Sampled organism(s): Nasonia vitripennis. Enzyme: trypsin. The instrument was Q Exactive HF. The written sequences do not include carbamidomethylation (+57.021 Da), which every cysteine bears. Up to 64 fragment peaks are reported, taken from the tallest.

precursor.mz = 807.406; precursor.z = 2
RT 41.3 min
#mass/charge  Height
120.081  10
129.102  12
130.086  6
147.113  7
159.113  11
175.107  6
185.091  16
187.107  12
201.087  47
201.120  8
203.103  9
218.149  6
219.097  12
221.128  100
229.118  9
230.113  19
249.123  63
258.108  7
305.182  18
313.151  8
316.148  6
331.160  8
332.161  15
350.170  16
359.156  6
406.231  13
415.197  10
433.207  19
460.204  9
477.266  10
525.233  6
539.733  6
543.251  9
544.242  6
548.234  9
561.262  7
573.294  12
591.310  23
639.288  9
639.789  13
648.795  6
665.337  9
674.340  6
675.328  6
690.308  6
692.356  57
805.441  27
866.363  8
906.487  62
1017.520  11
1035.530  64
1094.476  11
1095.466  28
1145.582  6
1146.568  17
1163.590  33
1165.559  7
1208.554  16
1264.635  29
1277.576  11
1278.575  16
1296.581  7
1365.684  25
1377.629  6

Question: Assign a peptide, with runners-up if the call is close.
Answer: TFTTQETITNATSAK
ID confidence: high
Other possibilities: nothing close

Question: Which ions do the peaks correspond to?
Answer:
147.113	y1 +K
218.149	y2 +A
305.182	y3 +S
406.231	y4 +T
477.266	y5 +A
591.310	y6 +N
692.356	y7 +T
805.441	y8 +I
906.487	y9 +T
1035.530	y10 +E
1163.590	y11 +Q
1264.635	y12 +T
1365.684	y13 +T
249.123	b2 +TF
350.170	b3 +T
129.102	y1-H2O
130.086	y1-NH3
201.120	y2-NH3
573.294	y6-H2O
674.340	y7-H2O
675.328	y7-NH3
1017.520	y10-H2O
1145.582	y11-H2O
1146.568	y11-NH3
332.161	b3-H2O
433.207	b4-H2O
561.262	b5-H2O
690.308	b6-H2O
221.128	a2
175.107	internal-TT-CO
185.091	internal-TT-H2O
203.103	internal-TT
230.113	internal-TQ
258.108	internal-QE
313.151	internal-TTQ-H2O
331.160	internal-TTQ
359.156	internal-TQE
460.204	internal-TTQE
120.081	imm F

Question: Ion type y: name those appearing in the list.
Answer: y1, y2, y3, y4, y5, y6, y7, y8, y9, y10, y11, y12 and y13.

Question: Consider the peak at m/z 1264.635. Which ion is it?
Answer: m/z 1264.635 = y12; the last 12 residues (TQETITNATSAK), charge 1+.

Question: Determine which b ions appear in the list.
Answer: b2 and b3.

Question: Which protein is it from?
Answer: Glucose-6-phosphate isomerase (100115189, A0A7M6UW58), residues 215 to 229.